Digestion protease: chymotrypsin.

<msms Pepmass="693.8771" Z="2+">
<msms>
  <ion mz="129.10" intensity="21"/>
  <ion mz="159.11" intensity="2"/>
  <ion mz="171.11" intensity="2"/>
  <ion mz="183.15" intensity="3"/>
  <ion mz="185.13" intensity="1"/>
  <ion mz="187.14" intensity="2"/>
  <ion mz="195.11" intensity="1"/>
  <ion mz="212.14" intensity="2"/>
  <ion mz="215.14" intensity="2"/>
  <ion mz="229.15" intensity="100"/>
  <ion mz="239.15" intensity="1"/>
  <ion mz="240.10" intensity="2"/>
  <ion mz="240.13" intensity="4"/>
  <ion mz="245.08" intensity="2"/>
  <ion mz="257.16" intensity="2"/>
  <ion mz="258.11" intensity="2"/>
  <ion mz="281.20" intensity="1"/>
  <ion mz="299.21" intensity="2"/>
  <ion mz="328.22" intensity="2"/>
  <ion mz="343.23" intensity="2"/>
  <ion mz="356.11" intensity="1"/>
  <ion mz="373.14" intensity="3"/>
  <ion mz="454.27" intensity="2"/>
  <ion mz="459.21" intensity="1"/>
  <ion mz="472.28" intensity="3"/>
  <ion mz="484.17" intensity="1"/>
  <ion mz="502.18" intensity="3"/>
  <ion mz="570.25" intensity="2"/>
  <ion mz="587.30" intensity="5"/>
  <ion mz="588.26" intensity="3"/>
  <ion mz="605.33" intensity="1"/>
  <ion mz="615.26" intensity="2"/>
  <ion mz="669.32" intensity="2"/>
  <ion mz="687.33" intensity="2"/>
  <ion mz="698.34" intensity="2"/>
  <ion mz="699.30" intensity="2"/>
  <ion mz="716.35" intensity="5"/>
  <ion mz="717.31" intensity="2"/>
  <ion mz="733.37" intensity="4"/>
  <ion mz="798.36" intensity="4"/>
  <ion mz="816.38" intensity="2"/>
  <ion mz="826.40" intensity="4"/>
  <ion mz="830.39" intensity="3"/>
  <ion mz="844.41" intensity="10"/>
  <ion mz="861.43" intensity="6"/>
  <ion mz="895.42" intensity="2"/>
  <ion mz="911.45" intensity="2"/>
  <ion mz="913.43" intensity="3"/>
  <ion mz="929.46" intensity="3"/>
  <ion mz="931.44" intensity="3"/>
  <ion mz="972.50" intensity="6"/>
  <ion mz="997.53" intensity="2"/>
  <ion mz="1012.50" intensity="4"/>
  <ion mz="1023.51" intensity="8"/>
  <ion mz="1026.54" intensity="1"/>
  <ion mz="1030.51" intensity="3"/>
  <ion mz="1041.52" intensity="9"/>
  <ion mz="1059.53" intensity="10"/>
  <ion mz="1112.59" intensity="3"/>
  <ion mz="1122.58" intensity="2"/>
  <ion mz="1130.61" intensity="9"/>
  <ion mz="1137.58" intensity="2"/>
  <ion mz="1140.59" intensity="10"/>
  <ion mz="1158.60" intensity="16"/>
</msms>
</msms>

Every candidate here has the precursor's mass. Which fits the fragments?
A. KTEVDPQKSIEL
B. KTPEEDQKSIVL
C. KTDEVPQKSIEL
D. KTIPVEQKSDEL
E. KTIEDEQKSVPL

Final answer: E, KTIEDEQKSVPL.

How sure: 0.99
Peaks accounted for:
- 187.14: internal TI-CO
- 212.14: b2-H2O
- 215.14: internal TI
- 229.15: y2
- 240.10: internal EQ-H2O
- 245.08: internal ED
- 257.16: internal QK
- 258.11: internal EQ
- 328.22: y3
- 343.23: b3
- 373.14: internal DEQ
- 454.27: b4-H2O
- 459.21: internal TIED
- 472.28: b4
- 502.18: internal EDEQ
- 587.30: b5
- 698.34: b6-H2O
- 716.35: b6
- 826.40: b7-H2O
- 844.41: b7
- 972.50: b8
- 1041.52: b9-H2O
- 1059.53: b9
- 1130.61: a10
- 1140.59: b10-H2O
- 1158.60: b10